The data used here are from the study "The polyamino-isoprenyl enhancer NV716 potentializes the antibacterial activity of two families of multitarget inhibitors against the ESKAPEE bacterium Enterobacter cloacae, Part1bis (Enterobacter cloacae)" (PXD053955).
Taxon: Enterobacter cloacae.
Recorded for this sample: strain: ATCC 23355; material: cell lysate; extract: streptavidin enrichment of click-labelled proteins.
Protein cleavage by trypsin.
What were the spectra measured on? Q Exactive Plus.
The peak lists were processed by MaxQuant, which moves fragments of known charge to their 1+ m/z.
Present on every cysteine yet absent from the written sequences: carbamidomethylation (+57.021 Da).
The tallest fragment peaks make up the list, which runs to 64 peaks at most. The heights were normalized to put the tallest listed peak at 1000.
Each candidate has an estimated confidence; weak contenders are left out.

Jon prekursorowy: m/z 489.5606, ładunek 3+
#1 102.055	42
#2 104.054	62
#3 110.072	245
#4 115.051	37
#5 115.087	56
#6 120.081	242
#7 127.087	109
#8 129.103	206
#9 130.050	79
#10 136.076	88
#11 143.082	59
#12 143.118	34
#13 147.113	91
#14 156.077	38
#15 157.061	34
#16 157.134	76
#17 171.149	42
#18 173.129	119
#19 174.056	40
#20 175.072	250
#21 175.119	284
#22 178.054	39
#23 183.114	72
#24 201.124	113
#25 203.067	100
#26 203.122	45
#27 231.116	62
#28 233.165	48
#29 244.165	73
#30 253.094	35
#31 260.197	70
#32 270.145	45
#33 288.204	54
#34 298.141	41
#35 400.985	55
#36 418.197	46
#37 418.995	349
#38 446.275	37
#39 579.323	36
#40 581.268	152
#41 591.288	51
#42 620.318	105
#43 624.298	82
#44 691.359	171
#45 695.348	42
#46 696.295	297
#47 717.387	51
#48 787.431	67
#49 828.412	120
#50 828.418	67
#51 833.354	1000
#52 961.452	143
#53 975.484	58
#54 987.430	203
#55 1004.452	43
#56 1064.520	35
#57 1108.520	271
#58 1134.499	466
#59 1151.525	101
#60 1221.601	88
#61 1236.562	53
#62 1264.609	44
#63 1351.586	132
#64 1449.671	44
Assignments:
833.354,y6+
1134.499,y8-NH3+
696.295,y5+
175.119,y1+
175.072,a2+
110.072,imm(H)
120.081,imm(F)
987.430,y7-NH3+
581.268,y4+
173.129,int SI-CO
201.124,int SI
1151.525,y8+
203.067,b2+
136.076,imm(Y)
624.298,y9-NH3++
183.114,int SI-H2O
1264.609,y9+
1004.452,y7+
298.141,b3-H2O+
253.094,int HD
Putative peptide: DSIFK(+43.01)HDYQDR
Match confidence: high
Competing matches: nothing close
Modifications: carbamylation on K5; Calculated mass: 1465.6586 Da; Mass error: +0.9 ppm; Protein match: UDP-N-acetylenolpyruvoylglucosamine reductase (murB, A0ABD0BVP8); Protein's organism: Enterobacter cloacae; Observed mass: 1465.660 Da; Order taken from the database: D1-S2, Y8-D10